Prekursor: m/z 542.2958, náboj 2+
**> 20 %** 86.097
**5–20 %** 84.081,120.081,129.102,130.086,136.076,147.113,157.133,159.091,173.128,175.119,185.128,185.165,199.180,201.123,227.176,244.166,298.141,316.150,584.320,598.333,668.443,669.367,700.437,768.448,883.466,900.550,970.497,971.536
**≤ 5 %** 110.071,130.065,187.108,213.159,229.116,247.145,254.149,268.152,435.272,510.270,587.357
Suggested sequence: ISDVAYFLR - 99%
Elemental formula: C51H78N12O14
Monoisotopic mass: 1082.5760 Da
Share of listed intensity explained: 55%
Cleavages seen: 7 of 8
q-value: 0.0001
Neutral mass: 1082.577 Da
Order taken from the database: F7-L8
Labelled peaks: 175.119 (y1 +R); 435.272 (y3 +FL); 598.333 (y4 +Y); 669.367 (y5 +A); 883.466 (y7 +DV); 970.497 (y8 +S); 201.123 (b2 +IS); 316.150 (b3 +D); 298.141 (b3-H2O); 173.128 (a2); 86.097 (immonium L/I); 120.081 (immonium F); 136.076 (immonium Y)

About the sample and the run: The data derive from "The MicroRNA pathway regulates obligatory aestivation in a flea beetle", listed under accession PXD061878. Material from Psylliodes chrysocephalus was analysed. Sample conditions: material: whole body, adult females (pool of 4). Enzyme: trypsin. Instrument used: Q Exactive. Fragmentation used: HCD.